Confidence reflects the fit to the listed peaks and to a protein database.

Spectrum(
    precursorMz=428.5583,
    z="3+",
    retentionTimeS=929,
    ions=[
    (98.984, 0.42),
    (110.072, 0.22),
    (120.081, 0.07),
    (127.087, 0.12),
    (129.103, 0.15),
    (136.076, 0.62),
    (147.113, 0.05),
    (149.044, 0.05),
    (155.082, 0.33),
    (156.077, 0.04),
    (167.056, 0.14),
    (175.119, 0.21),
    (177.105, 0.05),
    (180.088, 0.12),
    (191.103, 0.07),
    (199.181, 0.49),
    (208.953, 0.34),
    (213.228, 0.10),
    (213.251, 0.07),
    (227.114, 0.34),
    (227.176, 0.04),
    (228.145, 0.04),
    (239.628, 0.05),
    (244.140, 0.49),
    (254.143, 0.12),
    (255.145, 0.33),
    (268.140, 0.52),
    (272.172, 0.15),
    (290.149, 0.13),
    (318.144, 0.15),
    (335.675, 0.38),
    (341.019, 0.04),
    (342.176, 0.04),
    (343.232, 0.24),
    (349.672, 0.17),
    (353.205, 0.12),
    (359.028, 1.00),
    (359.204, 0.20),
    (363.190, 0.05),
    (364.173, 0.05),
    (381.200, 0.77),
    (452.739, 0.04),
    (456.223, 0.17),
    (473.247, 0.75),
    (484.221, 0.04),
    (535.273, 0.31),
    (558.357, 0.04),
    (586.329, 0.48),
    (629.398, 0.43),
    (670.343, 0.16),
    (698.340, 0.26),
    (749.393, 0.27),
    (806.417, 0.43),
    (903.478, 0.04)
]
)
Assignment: SRHPGYLNSPR
Probability: 99%
Modifications: none
Molecular formula: C55H86N20O16
Theoretical neutral mass: 1282.6531 Da
Precursor error: +0.0 ppm
Explained intensity: 63%
Fragment annotation:
381.20,b3
473.25,y4
136.08,imm(Y)
268.14,b5^2
244.14,b2
586.33,y5
806.42,y7
227.11,b2-17
155.08,int(PG)
255.15,y2-17
535.27,b5
749.39,y6
698.34,b6
110.07,imm(H)
175.12,y1
359.20,y3
456.22,y4-17
349.67,b6^2
670.34,a6
318.14,int(PGY)
272.17,y2
353.21,a3
127.09,int(PG-28)
191.10,b3^2
363.19,b3-18
364.17,b3-17
239.63,b4^2
342.18,y3-17

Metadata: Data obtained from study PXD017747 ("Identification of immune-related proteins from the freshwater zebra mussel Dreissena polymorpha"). The sample under study is from Dreissena polymorpha. Digestion of the proteins employed trypsin. MS instrument: Q Exactive HF.